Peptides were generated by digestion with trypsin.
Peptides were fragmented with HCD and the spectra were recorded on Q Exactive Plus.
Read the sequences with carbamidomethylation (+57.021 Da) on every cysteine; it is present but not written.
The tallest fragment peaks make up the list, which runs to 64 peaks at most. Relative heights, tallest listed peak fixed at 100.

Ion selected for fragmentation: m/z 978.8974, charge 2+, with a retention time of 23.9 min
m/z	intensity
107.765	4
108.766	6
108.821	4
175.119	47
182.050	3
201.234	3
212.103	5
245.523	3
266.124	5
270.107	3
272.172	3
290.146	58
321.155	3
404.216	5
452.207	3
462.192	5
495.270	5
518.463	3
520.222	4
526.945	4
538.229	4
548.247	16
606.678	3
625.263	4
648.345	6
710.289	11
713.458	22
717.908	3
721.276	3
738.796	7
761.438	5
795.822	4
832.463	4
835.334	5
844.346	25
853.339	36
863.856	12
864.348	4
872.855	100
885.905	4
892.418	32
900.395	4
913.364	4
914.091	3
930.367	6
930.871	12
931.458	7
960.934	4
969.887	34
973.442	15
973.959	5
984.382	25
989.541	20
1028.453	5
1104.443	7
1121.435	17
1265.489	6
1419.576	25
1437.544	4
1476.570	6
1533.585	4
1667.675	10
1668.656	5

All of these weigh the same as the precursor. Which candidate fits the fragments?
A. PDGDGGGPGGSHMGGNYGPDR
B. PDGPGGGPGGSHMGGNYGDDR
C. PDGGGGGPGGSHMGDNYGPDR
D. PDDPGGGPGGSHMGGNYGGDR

The peptide is PDGPGGGPGGSHMGGNYGDDR (B).

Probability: 0.99
Labelled peaks: 175.119: y1+ | 212.103: internal-GPG | 270.107: b3+ | 290.146: y2+ | 462.192: y4+ | 520.222: b7-H2O+ | 538.229: b7+ | 625.263: y5+ | 710.289: y14++ | 721.276: y6-H2O+ | 738.796: y15++ | 795.822: y17++ | 835.334: y8-H2O+ | 844.346: y18++ | 853.339: y8+ | 863.856: y19-H2O++ | 864.348: y19-NH3++ | 872.855: y19++ | 930.367: y20++ | 930.871: y20++ isotope | 969.887: prec-H2O++ | 984.382: y9+ | 1104.443: b13+ | 1121.435: y10+ | 1265.489: y12+ | 1419.576: y14+ | 1476.570: y15+ | 1533.585: y16+ | 1667.675: b19+